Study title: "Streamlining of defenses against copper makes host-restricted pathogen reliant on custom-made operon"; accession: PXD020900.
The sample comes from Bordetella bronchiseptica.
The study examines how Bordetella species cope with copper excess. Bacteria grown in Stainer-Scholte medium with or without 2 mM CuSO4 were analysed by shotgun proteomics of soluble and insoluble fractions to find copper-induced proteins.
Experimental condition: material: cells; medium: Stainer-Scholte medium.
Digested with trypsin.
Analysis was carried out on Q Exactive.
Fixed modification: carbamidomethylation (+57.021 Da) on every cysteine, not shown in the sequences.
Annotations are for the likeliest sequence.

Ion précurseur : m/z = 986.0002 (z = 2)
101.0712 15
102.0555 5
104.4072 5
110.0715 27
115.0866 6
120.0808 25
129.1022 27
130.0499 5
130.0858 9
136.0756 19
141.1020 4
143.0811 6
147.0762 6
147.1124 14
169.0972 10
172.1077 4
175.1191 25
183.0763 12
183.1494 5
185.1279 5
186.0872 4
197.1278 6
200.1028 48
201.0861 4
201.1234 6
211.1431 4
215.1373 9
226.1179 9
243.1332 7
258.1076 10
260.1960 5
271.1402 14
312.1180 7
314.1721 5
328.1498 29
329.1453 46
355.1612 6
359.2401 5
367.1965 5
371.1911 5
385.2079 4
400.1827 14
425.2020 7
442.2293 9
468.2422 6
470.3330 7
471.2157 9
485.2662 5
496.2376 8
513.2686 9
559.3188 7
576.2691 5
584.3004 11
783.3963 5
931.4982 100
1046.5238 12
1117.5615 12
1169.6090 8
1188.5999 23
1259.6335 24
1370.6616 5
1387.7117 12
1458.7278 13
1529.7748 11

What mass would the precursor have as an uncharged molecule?
Applying (m/z − 1.00728) × 2 yields 1969.986 Da.

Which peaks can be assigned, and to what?
101.0712: imm(Q)
102.0555: imm(E)
115.0866: internal AA-28
120.0808: imm(F)
141.1020: internal PA-28
143.0811: internal AA
169.0972: internal PA
172.1077: a2
175.1191: y1
183.0763: b2-17
185.1279: internal IA
200.1028: b2
201.0861: internal AE
215.1373: internal EI-28
226.1179: internal PAG
243.1332: internal EI
258.1076: internal QE
271.1402: internal AAQ
312.1180: b3-17
314.1721: internal EIA
329.1453: b3
355.1612: internal AADP
359.2401: y3
371.1911: internal QEI
385.2079: internal EIAA
425.2020: b4-17
442.2293: b4
496.2376: b5-17
513.2686: b5
559.3188: y5
584.3004: b6
783.3963: b8
931.4982: y9
1046.5238: y10
1117.5615: y11
1188.5999: y12
1259.6335: y13
1370.6616: y14-17
1458.7278: y15
1529.7748: y16

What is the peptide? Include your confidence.
AQEIAAQAAADPAGFAELAR, 99%